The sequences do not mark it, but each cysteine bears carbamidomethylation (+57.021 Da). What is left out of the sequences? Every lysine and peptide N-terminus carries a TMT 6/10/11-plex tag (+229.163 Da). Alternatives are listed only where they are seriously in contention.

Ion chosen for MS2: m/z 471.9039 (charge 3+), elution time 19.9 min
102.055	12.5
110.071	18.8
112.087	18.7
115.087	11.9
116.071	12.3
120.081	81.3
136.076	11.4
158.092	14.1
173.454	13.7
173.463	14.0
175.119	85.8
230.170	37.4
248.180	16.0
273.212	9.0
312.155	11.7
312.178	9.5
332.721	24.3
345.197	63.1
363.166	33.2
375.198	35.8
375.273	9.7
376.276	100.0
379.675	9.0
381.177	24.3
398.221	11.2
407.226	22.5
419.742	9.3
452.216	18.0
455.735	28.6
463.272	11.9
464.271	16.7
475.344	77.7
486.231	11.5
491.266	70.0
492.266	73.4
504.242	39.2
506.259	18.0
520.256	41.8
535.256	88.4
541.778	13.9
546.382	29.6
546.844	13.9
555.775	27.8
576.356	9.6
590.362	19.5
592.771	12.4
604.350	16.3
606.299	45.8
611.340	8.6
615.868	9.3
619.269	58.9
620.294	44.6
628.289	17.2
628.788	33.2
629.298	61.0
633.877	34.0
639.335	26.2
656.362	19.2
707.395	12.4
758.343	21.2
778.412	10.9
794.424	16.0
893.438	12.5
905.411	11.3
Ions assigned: 102.055 (imm E) | 112.087 (imm R-NH3) | 120.081 (imm F) | 158.092 (y1-NH3) | 175.119 (y1) | 230.170 (intact tag) | 345.197 (b1) | 375.198 (y3) | 379.675 (y6-NH3²⁺) | 398.221 (b4²⁺) | 455.735 (b5²⁺) | 464.271 (a2) | 486.231 (y4-H2O) | 492.266 (b2) | 504.242 (y4) | 520.256 (b6²⁺) | 535.256 (y8²⁺) | 555.775 (b7²⁺) | 611.340 (a3) | 619.269 (y5) | 620.294 (b8²⁺) | 639.335 (b3) | 758.343 (y6-NH3) | 778.412 (b4-NH3) | 893.438 (b5-NH3) | 905.411 (y7-NH3)
Putative peptide: DFFRDEAER [almost certain]
Modifications: only the fixed ones | Calculated mass: 1412.6887 Da | Mass error: +0.8 ppm | Organism: Homo sapiens | Specificity: one end was not made by the enzyme | Order not fixed by the main ion series: none

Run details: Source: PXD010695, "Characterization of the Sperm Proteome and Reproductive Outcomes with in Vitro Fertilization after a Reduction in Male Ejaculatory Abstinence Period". Taxon: Homo sapiens. Recorded for this sample: material: sperm from semen; clinical group: normal. The proteins underwent trypsin digestion. Run on Orbitrap Fusion, fragmented with HCD.